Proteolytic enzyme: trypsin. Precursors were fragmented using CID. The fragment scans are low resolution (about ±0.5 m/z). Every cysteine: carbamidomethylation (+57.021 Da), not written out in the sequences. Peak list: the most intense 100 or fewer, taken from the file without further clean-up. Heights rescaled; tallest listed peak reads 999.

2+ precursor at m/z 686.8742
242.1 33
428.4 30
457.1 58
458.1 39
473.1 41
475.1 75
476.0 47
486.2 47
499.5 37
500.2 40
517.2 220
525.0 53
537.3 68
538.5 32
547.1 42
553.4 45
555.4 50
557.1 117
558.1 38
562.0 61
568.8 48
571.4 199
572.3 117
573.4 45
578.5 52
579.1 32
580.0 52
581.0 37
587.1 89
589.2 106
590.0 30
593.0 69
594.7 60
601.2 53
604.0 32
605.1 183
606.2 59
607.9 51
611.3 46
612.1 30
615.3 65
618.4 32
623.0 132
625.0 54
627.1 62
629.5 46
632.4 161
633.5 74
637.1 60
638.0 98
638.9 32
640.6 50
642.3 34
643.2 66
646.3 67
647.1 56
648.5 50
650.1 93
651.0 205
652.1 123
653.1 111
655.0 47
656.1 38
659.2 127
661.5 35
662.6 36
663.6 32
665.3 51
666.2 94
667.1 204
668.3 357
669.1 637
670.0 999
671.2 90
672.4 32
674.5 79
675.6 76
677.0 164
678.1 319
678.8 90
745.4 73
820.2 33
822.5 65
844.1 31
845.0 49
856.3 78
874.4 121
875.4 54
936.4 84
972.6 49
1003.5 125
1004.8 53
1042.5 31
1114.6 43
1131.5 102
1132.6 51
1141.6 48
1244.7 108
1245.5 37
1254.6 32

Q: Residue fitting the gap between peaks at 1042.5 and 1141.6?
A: The distance between the peaks is 99.1, which fits the residue mass of valine (V), 99.1.

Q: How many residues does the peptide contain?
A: 12 residues.

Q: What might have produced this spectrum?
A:
#1 KLQEELDSVVGR | very strong

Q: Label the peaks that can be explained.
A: {"242.1": "b2", "500.2": "y5-NH3", "517.2": "y5", "571.4": "b10 2+", "611.3": "b5-NH3", "615.3": "y6-NH3", "623.0": "y11 2+", "632.4": "y6", "633.5": "y6 iso1", "678.1": "p-H2O 2+", "678.8": "p-NH3 2+", "745.4": "y7", "874.4": "y8", "875.4": "y8 iso1", "1003.5": "y9", "1042.5": "b9", "1131.5": "y10", "1132.6": "y10 iso1", "1141.6": "b10", "1244.7": "y11", "1245.5": "y11 iso1"}

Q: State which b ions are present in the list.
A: b2, b9 and b10.

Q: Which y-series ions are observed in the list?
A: y5, y6, y7, y8, y9, y10 and y11.

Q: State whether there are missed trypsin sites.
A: Missed after K1; count 1.